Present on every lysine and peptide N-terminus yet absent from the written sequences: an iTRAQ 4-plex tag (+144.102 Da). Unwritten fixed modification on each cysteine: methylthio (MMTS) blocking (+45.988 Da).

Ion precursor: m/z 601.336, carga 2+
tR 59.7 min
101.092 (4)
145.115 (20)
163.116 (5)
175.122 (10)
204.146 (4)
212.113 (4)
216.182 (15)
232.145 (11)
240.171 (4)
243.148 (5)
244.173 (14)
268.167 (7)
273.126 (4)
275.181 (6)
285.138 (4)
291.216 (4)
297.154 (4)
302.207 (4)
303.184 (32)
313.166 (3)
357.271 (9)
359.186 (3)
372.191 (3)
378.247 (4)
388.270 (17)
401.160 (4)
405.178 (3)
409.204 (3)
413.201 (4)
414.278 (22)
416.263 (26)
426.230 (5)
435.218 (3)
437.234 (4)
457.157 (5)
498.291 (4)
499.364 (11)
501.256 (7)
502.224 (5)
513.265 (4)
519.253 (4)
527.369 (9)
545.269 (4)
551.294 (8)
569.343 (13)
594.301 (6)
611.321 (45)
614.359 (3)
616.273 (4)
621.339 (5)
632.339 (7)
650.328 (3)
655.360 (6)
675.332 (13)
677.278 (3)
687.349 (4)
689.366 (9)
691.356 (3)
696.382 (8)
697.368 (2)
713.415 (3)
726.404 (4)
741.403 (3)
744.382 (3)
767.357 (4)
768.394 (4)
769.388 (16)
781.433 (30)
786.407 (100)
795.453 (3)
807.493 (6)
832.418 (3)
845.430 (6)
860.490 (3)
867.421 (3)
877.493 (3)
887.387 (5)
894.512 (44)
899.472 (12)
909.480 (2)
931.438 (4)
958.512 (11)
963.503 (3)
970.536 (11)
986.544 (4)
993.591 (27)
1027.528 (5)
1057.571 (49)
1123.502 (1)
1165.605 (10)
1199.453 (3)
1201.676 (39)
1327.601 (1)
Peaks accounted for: 786.407 [y(8)], 894.512 [b(9)-H2O], 1201.676 [parent], 303.184 [b(2)], 416.263 [b(3)], 388.270 [a(3)], 769.388 [y(8)-NH3], 970.536 [y(10)], 232.145 [b(1)], 689.366 [y(7)], 632.339 [y(6)], 268.167 [int LPG], 275.181 [a(2)], 502.224 [y(5)-NH3], 204.146 [a(1)], 519.253 [y(5)], 768.394 [y(8)-H2O]
What it could be:
- SALPGLTGADR: secure
Monoisotopic mass: 1200.6584 Da; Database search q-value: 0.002; Protein: Bifunctional protein GlmU (glmU, B5ER40); Residues: 85-95; Taxon: Acidithiobacillus ferrooxidans; Order not shown by the fragments: T7-R11

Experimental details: Sample species: Acidithiobacillus ferrooxidans ATCC 53993. Recorded for this sample: strain: ATCC 53993; material: cells; itraq mix: control (114), adapted to 100 mM CdSO4 (115), 60 min shock in 75 mM CdSO4 (116). The protease used was trypsin. Data acquired on TripleTOF 5600.